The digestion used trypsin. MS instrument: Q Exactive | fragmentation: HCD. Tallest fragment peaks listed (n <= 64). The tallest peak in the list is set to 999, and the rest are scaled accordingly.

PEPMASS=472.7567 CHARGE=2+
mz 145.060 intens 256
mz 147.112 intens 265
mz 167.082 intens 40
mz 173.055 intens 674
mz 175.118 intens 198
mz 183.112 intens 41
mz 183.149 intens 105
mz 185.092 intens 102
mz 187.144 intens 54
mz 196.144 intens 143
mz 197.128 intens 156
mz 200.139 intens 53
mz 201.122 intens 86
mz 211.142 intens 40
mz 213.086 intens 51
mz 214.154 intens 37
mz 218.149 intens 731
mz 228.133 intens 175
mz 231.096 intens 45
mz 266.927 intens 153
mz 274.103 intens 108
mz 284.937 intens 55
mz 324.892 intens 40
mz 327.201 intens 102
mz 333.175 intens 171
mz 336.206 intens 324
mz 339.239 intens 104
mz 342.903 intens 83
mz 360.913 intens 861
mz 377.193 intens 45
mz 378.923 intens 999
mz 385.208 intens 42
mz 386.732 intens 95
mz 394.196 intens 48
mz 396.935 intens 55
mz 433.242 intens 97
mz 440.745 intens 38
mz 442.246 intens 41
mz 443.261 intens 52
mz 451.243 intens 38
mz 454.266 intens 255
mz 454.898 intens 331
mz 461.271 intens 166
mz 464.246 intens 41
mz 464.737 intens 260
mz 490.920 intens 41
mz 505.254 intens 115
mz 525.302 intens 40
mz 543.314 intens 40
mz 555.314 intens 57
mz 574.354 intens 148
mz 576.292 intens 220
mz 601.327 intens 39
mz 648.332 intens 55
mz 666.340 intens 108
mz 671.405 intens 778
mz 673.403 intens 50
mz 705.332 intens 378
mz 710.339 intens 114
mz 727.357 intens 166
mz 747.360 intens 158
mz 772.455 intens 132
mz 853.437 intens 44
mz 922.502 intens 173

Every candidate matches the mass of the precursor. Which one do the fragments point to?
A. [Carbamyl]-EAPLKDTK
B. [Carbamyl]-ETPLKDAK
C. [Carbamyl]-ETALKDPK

B
In terms of matched b and y ions, the counts are 4 for A, 12 for B and 7 for C.

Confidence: 90%
Ion assignments: {"145.060": "a1", "147.112": "y1", "173.055": "b1", "183.149": "internal-PL-CO", "200.139": "y2-H2O", "201.122": "y2-NH3", "211.142": "internal-PL", "218.149": "y2", "274.103": "b2", "327.201": "y6-H2O++", "333.175": "y3", "336.206": "y6++", "339.239": "internal-PLK", "386.732": "y7++", "443.261": "y4-H2O", "454.266": "internal-PLKD", "461.271": "y4", "464.246": "parent-NH3++", "525.302": "internal-PLKDA", "574.354": "y5", "671.405": "y6", "710.339": "b6-NH3", "727.357": "b6", "772.455": "y7"}